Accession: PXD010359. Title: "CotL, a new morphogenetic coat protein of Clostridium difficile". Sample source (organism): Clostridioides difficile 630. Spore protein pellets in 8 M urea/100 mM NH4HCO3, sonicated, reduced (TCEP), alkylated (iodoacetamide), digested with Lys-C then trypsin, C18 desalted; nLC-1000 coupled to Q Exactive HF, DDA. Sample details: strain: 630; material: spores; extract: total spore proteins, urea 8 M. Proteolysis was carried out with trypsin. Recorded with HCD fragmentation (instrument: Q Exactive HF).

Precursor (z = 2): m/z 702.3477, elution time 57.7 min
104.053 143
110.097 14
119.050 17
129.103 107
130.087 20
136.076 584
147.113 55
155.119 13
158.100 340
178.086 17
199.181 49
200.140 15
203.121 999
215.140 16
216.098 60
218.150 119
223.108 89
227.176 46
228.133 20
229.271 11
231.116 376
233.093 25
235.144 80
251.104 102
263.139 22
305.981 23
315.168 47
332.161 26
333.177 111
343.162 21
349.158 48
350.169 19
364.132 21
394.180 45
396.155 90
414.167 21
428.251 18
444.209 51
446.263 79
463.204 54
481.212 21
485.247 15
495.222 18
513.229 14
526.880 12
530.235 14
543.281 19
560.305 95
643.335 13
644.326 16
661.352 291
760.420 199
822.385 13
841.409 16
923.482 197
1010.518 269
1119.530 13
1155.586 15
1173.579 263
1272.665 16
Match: MVYSYVTNIDAK
Est. probability: 0.99
Theoretical neutral mass: 1402.6803 Da | Precursor error: +0.4 ppm | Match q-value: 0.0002 | Order not shown by the fragments: M1-V2
Marked peaks: {"M immonium": 104.05, "y1-H2O+": 129.10, "y1-NH3+": 130.09, "Y immonium": 136.08, "y1+": 147.11, "y2-H2O+": 200.14, "a2+": 203.12, "TN internal": 216.10, "y2+": 218.15, "YS-CO internal": 223.11, "NI internal": 228.13, "b2+": 231.12, "YS-H2O internal": 233.09, "VY-CO internal": 235.14, "YS internal": 251.10, "VY internal": 263.14, "y3-H2O+": 315.17, "VYS-H2O internal": 332.16, "y3+": 333.18, "NID internal": 343.16, "VYS internal": 350.17, "b3+": 394.18, "YSY-H2O internal": 396.16, "YSY internal": 414.17, "y4-H2O+": 428.25, "TNID internal": 444.21, "y4+": 446.26, "b4-H2O+": 463.20, "b4+": 481.21, "y5-NH3+": 543.28, "y5+": 560.31, "y6-NH3+": 644.33, "y6+": 661.35, "y7+": 760.42, "y8+": 923.48, "y9+": 1010.52, "y10+": 1173.58}